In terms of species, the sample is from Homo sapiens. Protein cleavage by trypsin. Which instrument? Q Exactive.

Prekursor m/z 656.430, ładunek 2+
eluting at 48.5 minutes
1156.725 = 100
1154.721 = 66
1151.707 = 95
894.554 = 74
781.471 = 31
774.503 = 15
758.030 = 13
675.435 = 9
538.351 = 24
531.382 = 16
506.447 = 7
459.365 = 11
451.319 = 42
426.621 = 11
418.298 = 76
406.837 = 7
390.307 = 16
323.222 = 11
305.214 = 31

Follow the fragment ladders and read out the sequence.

The precursor, m/z 656.430 with charge state 2+, has neutral mass 1310.845 Da.

The y ions, taken from the C-terminus, build up from water plus a proton (19.018):
y1 451.319: +432.301 = K(+304.21)
y2 538.351: +87.032 = S
y 781.471: +243.120 = a mass that would fit G + W, or R + S
y 894.554: +113.083 = L/I
Step from the last y ion to MH+: 417.30 = L/I with the terminal +304.21

b ions: N-terminus first, starting mass one proton (1.007):
b1 418.298: +417.291 = L/I with the terminal +304.21
b2 531.382: +113.084 = L/I
b4 675.435: +144.053 = a mass that would fit G + S
b5 774.503: +99.068 = V
Mass difference, last b ion to MH+ minus H2O: 519.34 = a mass that would fit K(+304.21) + S

These singly charged ions give only part of the sequence: [TMTpro]-LL(144.053 Da)VSK[TMTpro]. Each L may be isoleucine.

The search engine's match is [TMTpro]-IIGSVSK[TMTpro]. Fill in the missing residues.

- GS: calculated 144.053, observed 144.053
Whole peptide: calculated 1310.842 Da, measured 1310.845.

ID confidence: 99%
Fragment annotation: 418.30 [b1] | 894.55 [y6] | 451.32 [y1] | 781.47 [y5] | 305.21 [intact tag] | 538.35 [y2] | 531.38 [b2] | 390.31 [a1] | 774.50 [b5] | 675.44 [b4]